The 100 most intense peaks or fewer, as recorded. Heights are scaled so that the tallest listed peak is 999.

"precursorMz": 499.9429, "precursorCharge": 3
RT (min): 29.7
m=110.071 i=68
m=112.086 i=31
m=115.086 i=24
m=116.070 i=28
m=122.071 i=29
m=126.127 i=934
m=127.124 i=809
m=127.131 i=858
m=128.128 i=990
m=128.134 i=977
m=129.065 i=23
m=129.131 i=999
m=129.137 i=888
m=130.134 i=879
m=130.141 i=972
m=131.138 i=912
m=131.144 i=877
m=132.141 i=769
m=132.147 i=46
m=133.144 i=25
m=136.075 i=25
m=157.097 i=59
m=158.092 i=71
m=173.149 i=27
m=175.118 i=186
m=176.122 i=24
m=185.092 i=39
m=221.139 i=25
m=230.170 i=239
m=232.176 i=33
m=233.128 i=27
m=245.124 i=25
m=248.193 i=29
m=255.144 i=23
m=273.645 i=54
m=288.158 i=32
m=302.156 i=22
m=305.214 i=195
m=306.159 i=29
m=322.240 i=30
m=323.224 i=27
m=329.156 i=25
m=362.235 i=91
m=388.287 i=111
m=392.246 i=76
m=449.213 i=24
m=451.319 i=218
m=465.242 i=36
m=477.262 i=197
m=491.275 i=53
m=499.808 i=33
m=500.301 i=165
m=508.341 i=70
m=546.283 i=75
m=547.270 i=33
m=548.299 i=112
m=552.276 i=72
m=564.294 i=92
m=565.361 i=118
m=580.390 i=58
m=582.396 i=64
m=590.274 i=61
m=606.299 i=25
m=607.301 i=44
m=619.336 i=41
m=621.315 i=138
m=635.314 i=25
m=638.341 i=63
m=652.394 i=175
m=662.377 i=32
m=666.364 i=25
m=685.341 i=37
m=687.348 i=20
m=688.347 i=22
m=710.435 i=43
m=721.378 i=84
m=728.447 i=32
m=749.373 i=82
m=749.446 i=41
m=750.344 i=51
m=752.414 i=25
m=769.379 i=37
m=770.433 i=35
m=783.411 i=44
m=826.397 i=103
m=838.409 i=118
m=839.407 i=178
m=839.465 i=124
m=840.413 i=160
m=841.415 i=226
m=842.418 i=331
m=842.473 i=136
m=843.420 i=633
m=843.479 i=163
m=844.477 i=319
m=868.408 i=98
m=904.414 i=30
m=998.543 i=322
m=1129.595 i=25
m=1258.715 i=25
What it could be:
1) [TMTpro]-GDSGQPSNK[TMTpro] 99%
PTMs: a TMTpro tag on the N-terminus and a TMTpro tag on K9; Molecular formula: C50[13C]14H106N14[15N]4O22; Protein match: RNA polymerase-associated protein LEO1 (Leo1, Q5XJE5); Position in protein: 51-59; Order not shown by the fragments: none
Ion assignments: 451.319 -> y1 +K[TMTpro], 565.361 -> y2 +N, 652.394 -> y3 +S, 749.446 -> y4 +P, 362.235 -> b1 +[TMTpro]-G, 477.262 -> b2 +D, 564.294 -> b3 +S, 621.315 -> b4 +G, 749.373 -> b5 +Q, 546.283 -> b3-H2O, 721.378 -> a5, 305.214 -> whole tag, 126.127 -> reporter ion, 127.124 -> reporter ion, 127.131 -> reporter ion, 128.128 -> reporter ion, 128.134 -> reporter ion, 129.131 -> reporter ion, 129.137 -> reporter ion, 130.134 -> reporter ion, 130.141 -> reporter ion, 131.138 -> reporter ion, 131.144 -> reporter ion, 132.141 -> reporter ion, 132.147 -> reporter ion, 133.144 -> reporter ion

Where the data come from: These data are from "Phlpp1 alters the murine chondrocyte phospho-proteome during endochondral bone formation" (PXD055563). This one is from Mus musculus. Conditions of this sample: material: chondrocytes; extract: total protein (unenriched); fraction: 11. Proteins were digested with trypsin. Instrument | Orbitrap Fusion Lumos.